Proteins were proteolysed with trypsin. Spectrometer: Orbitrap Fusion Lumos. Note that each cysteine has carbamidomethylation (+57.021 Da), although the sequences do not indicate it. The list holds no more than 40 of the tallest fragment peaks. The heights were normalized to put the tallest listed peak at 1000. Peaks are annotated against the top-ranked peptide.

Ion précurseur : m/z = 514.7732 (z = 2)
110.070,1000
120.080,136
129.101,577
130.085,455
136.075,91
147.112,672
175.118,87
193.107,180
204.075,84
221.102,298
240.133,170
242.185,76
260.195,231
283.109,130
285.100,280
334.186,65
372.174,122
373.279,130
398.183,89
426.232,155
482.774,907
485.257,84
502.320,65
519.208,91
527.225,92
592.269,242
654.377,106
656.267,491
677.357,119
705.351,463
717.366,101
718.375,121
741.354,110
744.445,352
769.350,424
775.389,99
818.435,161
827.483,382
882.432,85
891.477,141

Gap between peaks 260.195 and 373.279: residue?
The step is 113.084; leucine or isoleucine (L/I) has residue mass 113.084 and matches it.

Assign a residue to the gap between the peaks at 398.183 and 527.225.
The spacing comes out at 129.042. That corresponds to glutamate (E), residue mass 129.043.

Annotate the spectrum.
Imm-H 110.070, y1-H2O 129.101, y1-NH3 130.085, y1 147.112, b2-CH4SO 221.102, y2-H2O 242.185, y2 260.195, b2 285.100, b3-CH4SO 334.186, int(LEE) 372.174, y3 373.279, b3 398.183, precursor-CH4SO++ 482.774, int(LEEL) 485.257, y4 502.320, int(M[Oxidation]LEE) 519.208, b4 527.225, b5-CH4SO 592.269, b5 656.267, b6-CH4SO 705.351, a6 741.354, y6 744.445, b6 769.350, b7-CH4SO 818.435, y7-CH4SO 827.483, b7 882.432, y7 891.477

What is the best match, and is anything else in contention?
HM[Oxidation]LEELLK
Confidence: 99%